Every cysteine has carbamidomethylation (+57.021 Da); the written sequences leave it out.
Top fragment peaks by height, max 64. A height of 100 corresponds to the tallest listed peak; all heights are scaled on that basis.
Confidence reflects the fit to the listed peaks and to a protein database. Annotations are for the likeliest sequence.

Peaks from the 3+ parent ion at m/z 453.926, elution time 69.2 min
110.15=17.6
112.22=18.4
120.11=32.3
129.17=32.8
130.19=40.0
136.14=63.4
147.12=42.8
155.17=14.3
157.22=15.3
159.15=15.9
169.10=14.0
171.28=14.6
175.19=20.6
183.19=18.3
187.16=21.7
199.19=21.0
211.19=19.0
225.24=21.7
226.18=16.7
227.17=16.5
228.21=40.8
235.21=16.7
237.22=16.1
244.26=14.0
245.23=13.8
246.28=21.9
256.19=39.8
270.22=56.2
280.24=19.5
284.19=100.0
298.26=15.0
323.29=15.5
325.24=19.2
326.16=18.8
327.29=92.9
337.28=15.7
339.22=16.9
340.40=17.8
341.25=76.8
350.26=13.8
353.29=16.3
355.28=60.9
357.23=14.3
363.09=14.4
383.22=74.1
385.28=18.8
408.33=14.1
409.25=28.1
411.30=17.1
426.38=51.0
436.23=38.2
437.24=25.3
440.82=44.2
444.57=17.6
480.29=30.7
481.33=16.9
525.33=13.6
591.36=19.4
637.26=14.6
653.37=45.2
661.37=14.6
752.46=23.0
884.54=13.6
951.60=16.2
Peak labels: none
Call: no reliable match

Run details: The sample: organism: Salmonella enterica serovar Typhimurium; material: cells; medium: M9CA medium with glucose. The digest was prepared with trypsin. Run on Orbitrap Fusion Lumos. Fragment tolerance: 0.5 m/z.